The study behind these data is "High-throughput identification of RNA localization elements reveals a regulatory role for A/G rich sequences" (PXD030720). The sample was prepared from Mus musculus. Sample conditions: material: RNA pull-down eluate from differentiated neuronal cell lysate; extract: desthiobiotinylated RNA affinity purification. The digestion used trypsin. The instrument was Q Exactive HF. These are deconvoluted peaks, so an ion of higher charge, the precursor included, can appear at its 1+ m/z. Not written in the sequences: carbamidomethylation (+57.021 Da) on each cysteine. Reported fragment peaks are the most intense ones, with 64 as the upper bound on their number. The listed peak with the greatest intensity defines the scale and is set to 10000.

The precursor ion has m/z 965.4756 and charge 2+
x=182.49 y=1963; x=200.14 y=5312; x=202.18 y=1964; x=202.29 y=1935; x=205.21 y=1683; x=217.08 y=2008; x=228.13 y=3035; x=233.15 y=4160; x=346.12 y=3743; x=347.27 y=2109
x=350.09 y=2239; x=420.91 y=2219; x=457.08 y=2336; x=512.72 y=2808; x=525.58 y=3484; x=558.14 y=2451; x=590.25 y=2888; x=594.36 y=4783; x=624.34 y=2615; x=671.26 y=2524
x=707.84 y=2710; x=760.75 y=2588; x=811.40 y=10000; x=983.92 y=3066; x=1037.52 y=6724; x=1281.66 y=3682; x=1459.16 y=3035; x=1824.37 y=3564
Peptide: NLPGLVQEGEPFSEEATL, probability 0.90
Modifications: none
Monoisotopic mass: 1928.9367 Da
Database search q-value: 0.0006
Taxon: Mus musculus
Precursor neutral mass: 1928.937 Da
Order taken from the database: N1-L2, P3-V6, Q7-E10, P11-F12, S13-A16, T17-L18
Labelled peaks:
x=182.49 y=1963 unassigned; x=200.14 y=5312 a2; x=202.18 y=1964 unassigned; x=202.29 y=1935 unassigned; x=205.21 y=1683 unassigned; x=217.08 y=2008 unassigned; x=228.13 y=3035 b2; x=233.15 y=4160 y2; x=346.12 y=3743 internal-SEE; x=347.27 y=2109 unassigned
x=350.09 y=2239 unassigned; x=420.91 y=2219 unassigned; x=457.08 y=2336 unassigned; x=512.72 y=2808 unassigned; x=525.58 y=3484 unassigned; x=558.14 y=2451 unassigned; x=590.25 y=2888 internal-PFSEE; x=594.36 y=4783 b6; x=624.34 y=2615 internal-PGLVQE; x=671.26 y=2524 unassigned
x=707.84 y=2710 unassigned; x=760.75 y=2588 unassigned; x=811.40 y=10000 unassigned; x=983.92 y=3066 unassigned; x=1037.52 y=6724 b10; x=1281.66 y=3682 b12; x=1459.16 y=3035 unassigned; x=1824.37 y=3564 unassigned